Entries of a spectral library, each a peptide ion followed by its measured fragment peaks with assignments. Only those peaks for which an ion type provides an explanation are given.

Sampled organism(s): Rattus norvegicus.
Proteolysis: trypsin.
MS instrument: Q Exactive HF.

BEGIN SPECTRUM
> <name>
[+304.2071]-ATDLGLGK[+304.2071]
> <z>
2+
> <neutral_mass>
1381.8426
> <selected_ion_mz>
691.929
1) 305.214|6.6% <tag ion>
2) 348.257|3.8% <a1>
3) 376.252|10.0% <b1>
4) 451.320|8.2% <y1>
5) 477.299|3.6% <b2>
6) 508.342|14.9% <y2>
7) 592.326|24.1% <b3>
8) 621.425|5.5% <y3>
9) 677.413|1.4% <a4>
10) 678.448|14.8% <y4>
11) 682.923|3.8% <parent-H2O++>
12) 705.410|9.5% <b4>
13) 762.432|12.9% <b5>
14) 791.531|15.5% <y5>
15) 847.522|3.7% <a6>
16) 875.516|12.8% <b6>
17) 906.558|4.8% <y6>
18) 932.537|4.7% <b7>
19) 1007.606|8.1% <y7>
20) 1382.851|100.0% <parent>
END SPECTRUM
Confidence: confident